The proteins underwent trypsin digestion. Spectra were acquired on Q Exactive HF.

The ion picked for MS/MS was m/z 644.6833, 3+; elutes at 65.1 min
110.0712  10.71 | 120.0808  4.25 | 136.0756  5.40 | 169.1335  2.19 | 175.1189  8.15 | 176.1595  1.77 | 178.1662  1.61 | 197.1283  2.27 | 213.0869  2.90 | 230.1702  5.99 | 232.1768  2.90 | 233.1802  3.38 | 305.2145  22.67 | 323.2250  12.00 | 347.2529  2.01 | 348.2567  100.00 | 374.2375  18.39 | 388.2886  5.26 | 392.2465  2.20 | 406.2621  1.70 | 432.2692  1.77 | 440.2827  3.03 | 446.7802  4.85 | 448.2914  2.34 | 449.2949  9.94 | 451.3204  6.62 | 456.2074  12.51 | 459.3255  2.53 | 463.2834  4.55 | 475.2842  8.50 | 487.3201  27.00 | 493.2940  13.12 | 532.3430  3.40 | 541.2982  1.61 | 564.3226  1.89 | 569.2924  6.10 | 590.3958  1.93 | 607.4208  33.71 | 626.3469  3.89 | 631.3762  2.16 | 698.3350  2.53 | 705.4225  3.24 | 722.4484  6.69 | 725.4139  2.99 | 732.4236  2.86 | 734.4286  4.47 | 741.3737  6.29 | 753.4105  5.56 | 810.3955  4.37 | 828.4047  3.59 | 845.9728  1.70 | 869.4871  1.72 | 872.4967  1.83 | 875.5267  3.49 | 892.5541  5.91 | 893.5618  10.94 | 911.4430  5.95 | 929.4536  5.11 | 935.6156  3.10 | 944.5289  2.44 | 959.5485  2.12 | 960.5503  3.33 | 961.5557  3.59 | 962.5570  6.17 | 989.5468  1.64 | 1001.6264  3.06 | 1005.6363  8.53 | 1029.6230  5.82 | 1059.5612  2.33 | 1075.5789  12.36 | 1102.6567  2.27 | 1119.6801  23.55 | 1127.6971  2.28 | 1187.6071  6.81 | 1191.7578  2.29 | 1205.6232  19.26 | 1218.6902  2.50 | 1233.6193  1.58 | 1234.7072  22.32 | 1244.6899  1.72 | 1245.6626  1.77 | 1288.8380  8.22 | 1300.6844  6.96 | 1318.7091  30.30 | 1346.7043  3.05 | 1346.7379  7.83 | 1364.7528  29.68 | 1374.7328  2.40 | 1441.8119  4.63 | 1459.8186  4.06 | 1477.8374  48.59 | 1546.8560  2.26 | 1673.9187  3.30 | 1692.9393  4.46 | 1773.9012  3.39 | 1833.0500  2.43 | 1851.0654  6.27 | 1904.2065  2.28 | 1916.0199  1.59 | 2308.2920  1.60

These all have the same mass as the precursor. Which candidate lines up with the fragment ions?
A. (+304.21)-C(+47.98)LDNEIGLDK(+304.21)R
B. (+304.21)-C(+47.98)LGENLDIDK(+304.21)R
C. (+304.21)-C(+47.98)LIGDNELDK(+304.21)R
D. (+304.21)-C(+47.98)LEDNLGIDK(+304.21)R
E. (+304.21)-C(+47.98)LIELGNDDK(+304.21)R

Option D. b and y ion matches: 8 for A, 5 for B, 5 for C, 11 for D and 5 for E.

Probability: 90%
Fragment matches:
175.1189	y1
607.4208	y2
722.4484	y3
892.5541	y5
446.7802	y5++
1005.6363	y6
1119.6801	y7
1234.7072	y8
456.2074	b1
569.2924	b2
698.3350	b3
590.3958	y2-NH3
705.4225	y3-NH3
875.5267	y5-NH3
1102.6567	y7-NH3
1459.8186	y10-NH3
541.2982	a2
305.2145	cleaved tag